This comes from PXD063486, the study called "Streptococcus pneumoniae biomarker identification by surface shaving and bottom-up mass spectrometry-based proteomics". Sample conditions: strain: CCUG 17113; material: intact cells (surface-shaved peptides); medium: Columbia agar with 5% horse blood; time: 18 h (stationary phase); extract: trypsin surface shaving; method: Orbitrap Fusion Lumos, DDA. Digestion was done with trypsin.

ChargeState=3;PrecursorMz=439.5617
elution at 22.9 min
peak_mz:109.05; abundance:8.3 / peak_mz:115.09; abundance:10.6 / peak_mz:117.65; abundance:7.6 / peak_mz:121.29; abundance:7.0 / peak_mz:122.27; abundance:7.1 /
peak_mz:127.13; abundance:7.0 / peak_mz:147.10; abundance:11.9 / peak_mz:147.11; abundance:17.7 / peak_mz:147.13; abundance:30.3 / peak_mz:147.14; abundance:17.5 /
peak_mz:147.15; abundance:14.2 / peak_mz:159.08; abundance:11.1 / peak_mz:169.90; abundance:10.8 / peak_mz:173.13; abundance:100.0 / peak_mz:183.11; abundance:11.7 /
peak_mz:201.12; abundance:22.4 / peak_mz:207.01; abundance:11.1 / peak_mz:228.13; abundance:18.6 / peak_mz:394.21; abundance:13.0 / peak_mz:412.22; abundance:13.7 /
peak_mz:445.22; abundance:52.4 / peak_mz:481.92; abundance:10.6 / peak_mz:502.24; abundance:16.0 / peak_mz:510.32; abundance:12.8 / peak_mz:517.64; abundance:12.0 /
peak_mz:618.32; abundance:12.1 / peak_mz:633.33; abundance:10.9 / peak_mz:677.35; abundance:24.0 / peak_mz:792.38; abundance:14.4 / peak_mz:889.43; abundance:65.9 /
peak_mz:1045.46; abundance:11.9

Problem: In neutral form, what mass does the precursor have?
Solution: The expression (m/z − 1.00728) × 3 evaluates to 1315.663 Da.

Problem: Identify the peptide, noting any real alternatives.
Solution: TVINPDGSKEEK [0.99]

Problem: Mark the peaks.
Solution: {"a2": 173.13, "y8": 889.43, "y8^2+": 445.22, "y6": 677.35, "b2": 201.12, "IN internal": 228.13, "y1": 147.11, "y9^2+": 502.24, "y7": 792.38, "b2-18": 183.11}